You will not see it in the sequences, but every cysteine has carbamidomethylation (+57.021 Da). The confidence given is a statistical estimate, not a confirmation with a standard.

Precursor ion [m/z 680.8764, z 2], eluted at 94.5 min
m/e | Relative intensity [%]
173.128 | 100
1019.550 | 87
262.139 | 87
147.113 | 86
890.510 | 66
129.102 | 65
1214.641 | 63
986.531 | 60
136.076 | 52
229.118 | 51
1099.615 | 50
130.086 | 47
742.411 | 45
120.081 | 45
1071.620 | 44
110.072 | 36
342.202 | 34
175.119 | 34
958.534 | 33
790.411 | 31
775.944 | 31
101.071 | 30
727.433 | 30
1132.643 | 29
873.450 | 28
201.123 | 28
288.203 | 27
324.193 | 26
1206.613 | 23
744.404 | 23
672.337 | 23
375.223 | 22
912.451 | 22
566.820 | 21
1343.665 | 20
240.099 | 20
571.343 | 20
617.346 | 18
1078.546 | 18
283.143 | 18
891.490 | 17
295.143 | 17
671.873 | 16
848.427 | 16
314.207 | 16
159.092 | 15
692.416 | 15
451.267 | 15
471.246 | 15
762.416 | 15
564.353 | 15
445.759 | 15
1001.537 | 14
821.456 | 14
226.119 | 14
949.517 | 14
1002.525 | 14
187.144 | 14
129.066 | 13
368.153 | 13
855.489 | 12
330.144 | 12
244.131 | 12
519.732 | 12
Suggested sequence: (fo)-VTLEYRPVIDK
Estimated confidence: fairly high
Other contenders: none
PTMs: formylation on the N-terminus | Molecular formula: C62H101N15O19 | Intensity explained: 59% | Bonds covered: 8 of 10 | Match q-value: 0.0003
Peak labels: 129.102 = y1-H2O, 130.086 = y1-NH3, 136.076 = Y immonium, 147.113 = y1, 201.123 = a2, 229.118 = b2, 244.131 = y2-H2O, 262.139 = y2, 314.207 = a3, 324.193 = b3-H2O, 342.202 = b3, 375.223 = y3, 445.759 = y7 2+, 471.246 = b4, 566.820 = y9 2+, 571.343 = y5, 617.346 = y10 2+, 671.873 = precursor-H2O 2+, 762.416 = a6, 790.411 = b6, 890.510 = y7, 958.534 = a8, 986.531 = b8, 1001.537 = y8-H2O, 1002.525 = y8-NH3, 1019.550 = y8, 1071.620 = a9, 1099.615 = b9, 1132.643 = y9, 1214.641 = b10

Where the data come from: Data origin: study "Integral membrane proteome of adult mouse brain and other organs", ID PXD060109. organism=Mus musculus. The sample: genotype: wild type; material: heart; extract: integral membrane fraction (carbonate-extracted); time: adult. Enzyme used for proteolysis: trypsin.